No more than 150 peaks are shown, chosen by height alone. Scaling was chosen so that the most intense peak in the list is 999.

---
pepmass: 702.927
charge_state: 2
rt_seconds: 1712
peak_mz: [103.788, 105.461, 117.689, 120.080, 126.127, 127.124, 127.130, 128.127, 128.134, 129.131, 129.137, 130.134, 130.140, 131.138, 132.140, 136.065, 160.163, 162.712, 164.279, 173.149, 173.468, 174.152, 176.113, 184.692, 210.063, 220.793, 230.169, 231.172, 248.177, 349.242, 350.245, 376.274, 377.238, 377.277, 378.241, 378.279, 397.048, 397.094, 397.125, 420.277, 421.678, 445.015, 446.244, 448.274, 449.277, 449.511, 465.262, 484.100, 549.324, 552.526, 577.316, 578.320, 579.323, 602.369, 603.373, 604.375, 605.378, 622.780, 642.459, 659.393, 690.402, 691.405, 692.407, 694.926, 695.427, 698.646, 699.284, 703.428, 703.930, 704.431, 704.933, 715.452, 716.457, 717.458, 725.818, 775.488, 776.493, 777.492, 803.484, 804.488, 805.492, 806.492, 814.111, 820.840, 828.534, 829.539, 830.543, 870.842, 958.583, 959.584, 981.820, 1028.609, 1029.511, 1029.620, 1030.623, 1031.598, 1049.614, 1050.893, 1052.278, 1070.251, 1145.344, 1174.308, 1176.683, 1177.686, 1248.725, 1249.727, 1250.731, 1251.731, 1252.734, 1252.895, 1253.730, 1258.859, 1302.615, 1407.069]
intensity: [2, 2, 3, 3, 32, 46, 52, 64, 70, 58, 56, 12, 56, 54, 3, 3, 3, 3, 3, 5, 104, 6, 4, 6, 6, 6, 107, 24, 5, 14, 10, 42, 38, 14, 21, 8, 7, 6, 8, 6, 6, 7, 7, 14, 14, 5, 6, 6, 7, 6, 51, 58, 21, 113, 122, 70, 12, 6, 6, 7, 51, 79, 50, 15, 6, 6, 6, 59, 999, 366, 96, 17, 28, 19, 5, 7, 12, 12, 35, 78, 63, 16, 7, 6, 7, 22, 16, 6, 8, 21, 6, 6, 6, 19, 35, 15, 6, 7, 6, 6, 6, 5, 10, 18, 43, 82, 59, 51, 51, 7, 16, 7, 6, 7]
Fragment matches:
376.274 y1
602.369 y3
715.452 y4
828.534 y5
1028.609 y7
377.238 b1
448.274 b2
577.316 b3
690.402 b4
803.484 b5
349.242 a1
420.277 a2
549.324 a3
775.488 a5
120.080 imm. F
230.169 tag ion
126.127 reporter
127.124 reporter
127.130 reporter
128.127 reporter
128.134 reporter
129.131 reporter
129.137 reporter
130.134 reporter
130.140 reporter
131.138 reporter
132.140 reporter iso1
231.172 tag ion iso1
377.277 y1 iso1
378.241 b1 iso1
Candidate: (tmt)-FAELLPEK(tmt) (secure)
Modified residues: a TMT 6/10/11-plex tag on the N-terminus and a TMT 6/10/11-plex tag on K8
Elemental formula: C61[13C]8H111N11[15N]2O17
Monoisotopic mass: 1403.8430 Da
Intensity explained: 26%
Cleavages seen: 6 of 7
From protein: Citrate synthase (CTHT_0008530, G0S029)
Order not shown by the fragments: P6-E7

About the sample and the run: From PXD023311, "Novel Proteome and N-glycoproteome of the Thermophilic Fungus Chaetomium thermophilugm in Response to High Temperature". The sample was taken from Thermochaetoides thermophila. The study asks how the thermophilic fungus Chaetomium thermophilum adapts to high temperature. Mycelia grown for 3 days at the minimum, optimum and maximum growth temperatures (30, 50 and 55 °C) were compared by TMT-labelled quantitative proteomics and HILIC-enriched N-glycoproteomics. The digest was prepared with trypsin. Fragmentation was carried out by HCD, with Q Exactive Plus as the instrument.